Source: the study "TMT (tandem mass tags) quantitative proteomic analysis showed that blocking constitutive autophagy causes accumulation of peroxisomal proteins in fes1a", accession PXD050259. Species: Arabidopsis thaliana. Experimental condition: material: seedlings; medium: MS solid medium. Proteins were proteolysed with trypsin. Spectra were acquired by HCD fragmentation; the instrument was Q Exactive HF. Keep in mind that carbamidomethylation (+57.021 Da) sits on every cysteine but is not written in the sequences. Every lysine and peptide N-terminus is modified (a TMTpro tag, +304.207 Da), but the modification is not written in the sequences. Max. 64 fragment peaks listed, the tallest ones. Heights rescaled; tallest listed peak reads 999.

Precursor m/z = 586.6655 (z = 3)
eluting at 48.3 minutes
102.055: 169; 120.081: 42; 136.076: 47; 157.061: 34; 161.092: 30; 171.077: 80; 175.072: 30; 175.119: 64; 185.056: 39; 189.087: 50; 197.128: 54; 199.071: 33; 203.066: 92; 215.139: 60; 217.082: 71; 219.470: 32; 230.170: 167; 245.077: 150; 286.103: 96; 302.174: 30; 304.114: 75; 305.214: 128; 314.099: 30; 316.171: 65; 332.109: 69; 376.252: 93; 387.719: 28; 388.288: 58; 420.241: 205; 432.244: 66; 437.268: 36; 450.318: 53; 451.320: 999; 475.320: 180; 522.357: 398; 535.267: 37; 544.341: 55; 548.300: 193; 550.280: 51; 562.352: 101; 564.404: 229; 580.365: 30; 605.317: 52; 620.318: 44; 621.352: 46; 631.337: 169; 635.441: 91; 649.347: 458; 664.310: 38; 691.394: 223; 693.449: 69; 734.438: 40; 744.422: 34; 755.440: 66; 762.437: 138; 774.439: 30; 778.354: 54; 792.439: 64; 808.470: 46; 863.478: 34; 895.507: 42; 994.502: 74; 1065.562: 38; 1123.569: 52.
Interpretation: DQTITSDEIK
ID confidence: 0.98
Chemical formula: C63[13C]14H130N14[15N]4O27 | Calculated mass: 1756.9704 Da | Error: +2.4 ppm | Observed mass: 1756.975 Da
Ion assignments: {"451.320": "y1", "649.347": "b3", "564.404": "y2", "420.241": "b1", "548.300": "b2", "102.055": "imm. E", "631.337": "b3-H2O", "245.077": "internal DE", "762.437": "b4", "305.214": "whole tag", "286.103": "internal TSD-H2O", "203.066": "internal SD", "171.077": "internal TS-H2O", "304.114": "internal TSD", "217.082": "internal DE-CO", "693.449": "y3", "332.109": "internal SDE", "215.139": "internal TI", "197.128": "internal TI-H2O", "189.087": "internal TS", "621.352": "a3", "808.470": "y4", "895.507": "y5", "734.438": "a4", "185.056": "internal SD-H2O", "744.422": "b4-H2O", "863.478": "b5", "161.092": "internal TS-CO", "314.099": "internal SDE-H2O", "175.072": "internal SD-CO"}